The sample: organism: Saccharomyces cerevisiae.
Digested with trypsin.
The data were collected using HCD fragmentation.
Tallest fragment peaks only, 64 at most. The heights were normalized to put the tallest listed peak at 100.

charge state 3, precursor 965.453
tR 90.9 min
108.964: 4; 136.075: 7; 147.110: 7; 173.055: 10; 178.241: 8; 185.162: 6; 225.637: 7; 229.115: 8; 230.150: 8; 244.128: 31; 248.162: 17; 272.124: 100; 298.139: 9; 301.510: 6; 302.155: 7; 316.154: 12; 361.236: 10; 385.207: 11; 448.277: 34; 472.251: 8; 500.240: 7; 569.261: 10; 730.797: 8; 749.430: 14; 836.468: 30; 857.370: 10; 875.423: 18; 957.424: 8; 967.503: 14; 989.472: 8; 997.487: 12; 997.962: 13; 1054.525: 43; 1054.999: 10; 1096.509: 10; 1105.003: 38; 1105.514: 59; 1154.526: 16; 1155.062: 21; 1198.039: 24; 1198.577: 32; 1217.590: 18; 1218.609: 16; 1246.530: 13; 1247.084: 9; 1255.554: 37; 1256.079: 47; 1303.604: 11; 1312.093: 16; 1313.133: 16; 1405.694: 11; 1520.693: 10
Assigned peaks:
- 147.110: y1
- 248.162: y2
- 361.236: y3
- 448.277: y4
- 749.430: y7
- 836.468: y8
- 967.503: y9
- 1054.525: y10
- 1217.590: y11
- 1405.694: y13
- 1520.693: y14
- 875.423: y16²⁺
- 1105.003: y20²⁺
- 1154.526: y21²⁺
- 1198.039: y22²⁺
- 1255.554: y23²⁺
- 1312.093: y24²⁺
- 173.055: b2
- 272.124: b3
- 385.207: b4
- 500.240: b5
- 230.150: y2-H2O
- 1096.509: y20-NH3²⁺
- 1247.084: y23-NH3²⁺
- 1303.604: y24-NH3²⁺
- 569.261: b6-H2O
- 244.128: a3
- 229.115: internal LD
- 136.075: Imm-Y
- 1105.514: y20²⁺ M+1
Peptide: DGVLDSVTDQDSK(+14.02)DSTYSMSSTLSLTK (confidence 75%)
Precursor neutral mass: 2893.337 Da